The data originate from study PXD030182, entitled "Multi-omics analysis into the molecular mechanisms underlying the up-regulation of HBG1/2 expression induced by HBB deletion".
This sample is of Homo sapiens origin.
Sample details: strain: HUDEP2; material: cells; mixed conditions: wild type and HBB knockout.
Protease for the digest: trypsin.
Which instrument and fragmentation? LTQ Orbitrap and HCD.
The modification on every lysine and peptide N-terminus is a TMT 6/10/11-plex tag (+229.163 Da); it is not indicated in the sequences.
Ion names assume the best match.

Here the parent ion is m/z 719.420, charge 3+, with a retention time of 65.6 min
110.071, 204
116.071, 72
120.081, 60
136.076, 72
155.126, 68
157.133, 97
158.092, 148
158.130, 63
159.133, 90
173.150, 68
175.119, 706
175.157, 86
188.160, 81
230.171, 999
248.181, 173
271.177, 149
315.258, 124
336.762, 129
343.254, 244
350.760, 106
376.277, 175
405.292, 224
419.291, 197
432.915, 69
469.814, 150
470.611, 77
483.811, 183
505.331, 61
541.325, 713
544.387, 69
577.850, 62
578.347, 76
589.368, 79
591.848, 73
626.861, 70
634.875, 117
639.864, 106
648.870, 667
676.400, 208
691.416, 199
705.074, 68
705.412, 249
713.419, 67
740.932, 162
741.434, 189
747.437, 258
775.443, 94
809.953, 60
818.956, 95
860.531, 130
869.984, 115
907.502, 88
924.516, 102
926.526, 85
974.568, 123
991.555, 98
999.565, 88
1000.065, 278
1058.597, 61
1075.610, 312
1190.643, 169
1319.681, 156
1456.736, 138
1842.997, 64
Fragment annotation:
y1+ +R 175.119
y5+ 589.368
y6+ +S 676.400
y7+ +A 747.437
y9+ +NL 974.568
y10+ +T 1075.610
y11+ +D 1190.643
y12+ +E 1319.681
y13+ +H 1456.736
y14++ +K 907.502
b1+ +L 343.254
b2++ +K 350.760
b3++ +H 419.291
b4++ +E 483.811
b5++ +D 541.325
b6++ +T 591.848
b7++ +N 648.870
b8++ +L 705.412
b9++ +A 740.932
y1-NH3+ 158.092
y2-NH3+ 271.177
b7-H2O++ 639.864
b10-H2O++ 775.443
b11-H2O++ 818.956
a1+ 315.258
precursor-H2O+++ 713.419
Imm-H 110.071
intact tag 230.171
b9++ isotope 741.434
Candidate sequences:
  LKHEDTNLASSTLLR | 85%
  LKHEDTNLASSTIIR | 15%
Leucine and isoleucine cannot be told apart here.
PTMs: only the fixed ones | Calculated monoisotopic mass: 2155.2367 Da | Explained intensity: 66% | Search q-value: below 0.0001